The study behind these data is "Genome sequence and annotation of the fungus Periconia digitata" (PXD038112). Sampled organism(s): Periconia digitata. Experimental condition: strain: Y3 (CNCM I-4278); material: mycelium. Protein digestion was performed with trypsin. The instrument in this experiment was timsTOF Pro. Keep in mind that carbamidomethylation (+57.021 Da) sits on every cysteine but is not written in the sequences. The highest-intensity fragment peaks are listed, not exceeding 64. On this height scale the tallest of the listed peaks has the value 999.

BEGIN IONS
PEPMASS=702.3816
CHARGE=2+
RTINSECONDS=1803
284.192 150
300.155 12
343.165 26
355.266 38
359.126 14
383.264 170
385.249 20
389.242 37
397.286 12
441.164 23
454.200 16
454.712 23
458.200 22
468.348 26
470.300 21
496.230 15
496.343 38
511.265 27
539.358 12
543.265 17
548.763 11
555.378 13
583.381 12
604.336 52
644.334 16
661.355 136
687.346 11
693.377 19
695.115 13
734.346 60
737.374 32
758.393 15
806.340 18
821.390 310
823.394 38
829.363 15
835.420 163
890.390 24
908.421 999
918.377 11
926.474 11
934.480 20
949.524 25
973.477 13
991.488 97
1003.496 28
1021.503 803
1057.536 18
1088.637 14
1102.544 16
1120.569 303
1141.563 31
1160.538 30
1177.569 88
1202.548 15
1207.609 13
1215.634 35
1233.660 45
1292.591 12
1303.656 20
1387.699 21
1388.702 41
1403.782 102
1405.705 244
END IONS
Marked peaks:
ion	m/z
y3 +TLR	389.24
y5 +TN	604.34
y6 +G	661.36
y7 +C	821.39
y8 +S	908.42
y8²⁺	454.71
y9 +I	1021.50
y9²⁺	511.27
y10 +V	1120.57
y11 +L	1233.66
b3 +GLL	284.19
b4 +V	383.26
b5 +I	496.34
b6 +S	583.38
y6-NH3	644.33
y9-H2O	1003.50
y10-H2O	1102.54
y11-H2O	1215.63
a4	355.27
a5	468.35
precursor-H2O²⁺	693.38
Peptide: GLLVISCGTNTLR 0.99
Monoisotopic mass: 1402.7602 Da
Precursor error: -8.2 ppm
Intensity explained: 69%
Bonds covered: 8 of 12
Protein: acetylornithine transaminase (PDIGIT_LOCUS1533, A0A9W4U477)
Species: Periconia digitata
Precursor neutral mass: 1402.749 Da